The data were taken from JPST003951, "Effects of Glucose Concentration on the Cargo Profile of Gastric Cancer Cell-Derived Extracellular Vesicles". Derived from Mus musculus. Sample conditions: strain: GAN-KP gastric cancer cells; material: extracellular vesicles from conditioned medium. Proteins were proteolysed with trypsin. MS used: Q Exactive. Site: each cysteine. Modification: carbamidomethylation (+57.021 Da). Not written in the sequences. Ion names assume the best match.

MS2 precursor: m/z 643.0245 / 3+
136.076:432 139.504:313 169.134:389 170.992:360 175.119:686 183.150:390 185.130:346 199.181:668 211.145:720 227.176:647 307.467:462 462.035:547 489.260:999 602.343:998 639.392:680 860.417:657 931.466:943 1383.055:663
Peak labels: y1 (175.119), internal PL-CO (183.150), internal LA (185.130), a2 (199.181), internal PL (211.145), b2 (227.176), y3 (489.260), y4 (602.343), b6 (639.392), y6 (860.417), y7 (931.466)
Best match: LLAPLMPFLAEELWQR
Est. probability: 0.90
Modifications: none
Elemental formula: C92H143N21O22S
Theoretical neutral mass: 1926.0437 Da
Precursor mass error: +4.1 ppm
Explained intensity: 71%
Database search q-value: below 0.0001
Organism: Mus musculus
Measured neutral mass: 1926.052 Da
Order not shown by the fragments: A3-M6, P7-L9, W14-Q15